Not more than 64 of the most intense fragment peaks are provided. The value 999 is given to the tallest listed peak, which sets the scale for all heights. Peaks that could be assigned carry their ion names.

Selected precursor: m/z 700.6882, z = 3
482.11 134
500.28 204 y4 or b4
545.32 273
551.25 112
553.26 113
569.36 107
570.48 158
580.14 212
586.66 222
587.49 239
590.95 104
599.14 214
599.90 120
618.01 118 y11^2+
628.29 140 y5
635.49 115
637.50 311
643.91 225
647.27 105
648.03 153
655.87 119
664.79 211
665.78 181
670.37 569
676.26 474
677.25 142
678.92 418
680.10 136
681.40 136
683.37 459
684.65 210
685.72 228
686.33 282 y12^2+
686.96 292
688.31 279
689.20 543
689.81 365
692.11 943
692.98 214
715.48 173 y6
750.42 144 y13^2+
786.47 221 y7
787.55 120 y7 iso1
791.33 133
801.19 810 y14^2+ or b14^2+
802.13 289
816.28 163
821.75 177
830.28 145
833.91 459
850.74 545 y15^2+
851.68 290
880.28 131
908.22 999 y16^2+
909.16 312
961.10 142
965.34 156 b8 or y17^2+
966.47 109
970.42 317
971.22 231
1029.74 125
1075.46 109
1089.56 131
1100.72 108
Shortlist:
- [Carbamidomethyl]-NNDVTQHVSYVASKEPVR [0.40]
- NND[Carbamidomethyl]VTQHVSYVASKEPVR [0.05]
The peaks do not settle the modification site.

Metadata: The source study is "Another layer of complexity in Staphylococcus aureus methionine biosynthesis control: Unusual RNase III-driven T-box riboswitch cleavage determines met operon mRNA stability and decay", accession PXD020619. Sample source (organism): Staphylococcus aureus subsp. aureus str. Newman. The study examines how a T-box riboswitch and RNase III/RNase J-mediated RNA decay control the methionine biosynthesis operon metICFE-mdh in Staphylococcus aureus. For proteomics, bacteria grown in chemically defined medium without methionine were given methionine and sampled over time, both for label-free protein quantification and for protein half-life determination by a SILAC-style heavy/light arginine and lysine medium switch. The sample: strain: Newman; material: cells; medium: chemically defined medium without methionine; treatment: methionine addition after methionine deprivation; dose: 10 mM methionine; time: 60 min after methionine addition; method: Orbitrap Elite, label-free. Digested with trypsin. The method of fragmentation was CID. Fragment masses are of low resolution, good to about 0.5 m/z.